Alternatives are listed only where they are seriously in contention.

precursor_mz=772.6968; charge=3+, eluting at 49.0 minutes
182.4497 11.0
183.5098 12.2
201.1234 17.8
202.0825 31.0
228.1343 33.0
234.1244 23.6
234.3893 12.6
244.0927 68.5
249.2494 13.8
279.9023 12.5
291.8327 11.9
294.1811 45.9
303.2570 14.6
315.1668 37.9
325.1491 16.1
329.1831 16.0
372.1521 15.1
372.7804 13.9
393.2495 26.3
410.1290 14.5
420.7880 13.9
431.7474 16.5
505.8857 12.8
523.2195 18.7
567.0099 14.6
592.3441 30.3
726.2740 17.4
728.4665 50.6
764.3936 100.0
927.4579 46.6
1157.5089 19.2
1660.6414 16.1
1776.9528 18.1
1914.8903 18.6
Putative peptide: GADISNILNFNDDYGDAQVFK [strong]
Calculated monoisotopic mass: 2315.0706 Da
Intensity explained: 56%
Cleavages seen: 7 of 20
From protein: DNA 3'-5' helicase (uvrD, Q8KFI3)
Residues: 269-289
Organism: Chlorobaculum tepidum
Precursor neutral mass: 2315.069 Da
Residues whose order the peaks leave open: G1-D3, I4-N11, G15-D16, A17-Q18, F20-K21
Assigned peaks: 764.3936 is y7, 244.0927 is b3, 927.4579 is y8, 294.1811 is y2, 315.1668 is internal ISN, 228.1343 is internal NI, 202.0825 is internal SN, 592.3441 is y5, 393.2495 is y3, 1157.5089 is y10, 201.1234 is internal IS, 372.1521 is internal GDAQ

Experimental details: The sample derives from Chlorobaculum tepidum TLS. The sample was digested using trypsin. Tandem mass spectra were obtained by HCD.